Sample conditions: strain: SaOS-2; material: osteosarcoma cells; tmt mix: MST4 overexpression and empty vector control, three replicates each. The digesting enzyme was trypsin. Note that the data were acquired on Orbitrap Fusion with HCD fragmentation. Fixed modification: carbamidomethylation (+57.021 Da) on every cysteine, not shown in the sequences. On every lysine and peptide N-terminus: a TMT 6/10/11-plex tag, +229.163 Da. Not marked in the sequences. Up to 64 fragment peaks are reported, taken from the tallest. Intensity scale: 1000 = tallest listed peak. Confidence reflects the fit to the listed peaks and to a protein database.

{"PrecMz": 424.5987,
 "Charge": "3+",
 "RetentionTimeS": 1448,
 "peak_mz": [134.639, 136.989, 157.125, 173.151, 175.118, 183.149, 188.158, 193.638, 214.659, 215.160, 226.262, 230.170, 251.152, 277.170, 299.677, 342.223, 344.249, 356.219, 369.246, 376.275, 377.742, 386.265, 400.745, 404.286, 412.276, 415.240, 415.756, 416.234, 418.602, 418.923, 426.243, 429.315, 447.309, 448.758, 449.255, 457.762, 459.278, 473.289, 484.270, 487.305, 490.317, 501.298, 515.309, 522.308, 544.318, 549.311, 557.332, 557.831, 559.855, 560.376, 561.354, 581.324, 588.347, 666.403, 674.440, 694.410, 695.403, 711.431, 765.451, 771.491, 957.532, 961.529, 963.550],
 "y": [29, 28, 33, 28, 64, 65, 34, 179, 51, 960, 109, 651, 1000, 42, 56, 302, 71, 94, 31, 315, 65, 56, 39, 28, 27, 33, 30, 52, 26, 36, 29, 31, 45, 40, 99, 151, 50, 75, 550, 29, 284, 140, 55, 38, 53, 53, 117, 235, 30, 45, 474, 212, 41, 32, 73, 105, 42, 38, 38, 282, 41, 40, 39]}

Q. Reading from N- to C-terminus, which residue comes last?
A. Lysine (K).

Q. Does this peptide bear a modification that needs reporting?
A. No modifications to list.

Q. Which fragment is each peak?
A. 251.152 b2(2+); 230.170 whole tag; 484.270 b2-NH3; 561.354 y3; 376.275 y1; 490.317 y2; 771.491 y5; 581.324 b3-NH3; 193.638 b1(2+); 501.298 b2; 694.410 b4-NH3; 356.219 b4(2+); 473.289 y2-NH3; 674.440 y4; 299.677 b3(2+); 386.265 b1; 448.758 b6(2+); 765.451 b5-NH3; 711.431 b4; 418.923 precursor-NH3(3+)

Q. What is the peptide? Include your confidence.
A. RDPLANK
Reliability: 99%
Other candidates: nothing close

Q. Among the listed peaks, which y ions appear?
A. y1, y2, y3, y4 and y5.

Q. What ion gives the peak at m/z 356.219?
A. Peak m/z 356.219 -> b4(2+): the first 4 residues (RDPL), charge 2+.